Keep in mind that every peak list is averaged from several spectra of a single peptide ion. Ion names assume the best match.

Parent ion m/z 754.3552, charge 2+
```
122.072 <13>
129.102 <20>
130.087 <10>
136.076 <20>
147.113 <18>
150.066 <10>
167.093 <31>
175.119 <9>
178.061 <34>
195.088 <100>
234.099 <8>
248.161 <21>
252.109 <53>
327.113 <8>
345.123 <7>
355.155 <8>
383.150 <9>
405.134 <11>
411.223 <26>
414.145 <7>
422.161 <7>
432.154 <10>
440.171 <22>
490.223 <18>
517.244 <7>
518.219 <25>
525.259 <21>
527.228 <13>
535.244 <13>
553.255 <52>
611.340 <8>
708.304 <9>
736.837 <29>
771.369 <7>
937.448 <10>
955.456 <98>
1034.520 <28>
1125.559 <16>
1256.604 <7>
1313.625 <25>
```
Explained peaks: 147.113 y1; 248.161 y2; 411.223 y3; 611.340 y5; 771.369 y6; 955.456 y8; 1125.559 y10; 1256.604 y11; 1313.625 y12; 195.088 b2; 252.109 b3; 383.150 b4; 440.171 b5; 553.255 b6; 129.102 y1-H2O; 130.087 y1-NH3; 937.448 y8-H2O; 234.099 b3-H2O; 422.161 b5-H2O; 535.244 b6-H2O; 167.093 a2; 355.155 a4; 525.259 a6; 327.113 int(PSC[+57.0215]-H2O); 345.123 int(PSC[+57.0215]); 432.154 int(PSC[+57.0215]S); 708.304 int(PSC[+57.0215]SIY); 136.076 imm. Y
Interpretation: GHGMGIPSC[+57.0215]SIYTK (99%)
Chemical formula: C64H102N18O20S2; Calculated mass: 1506.6959 Da

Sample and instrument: Species of origin: Escherichia coli. Which fragmentation method? HCD.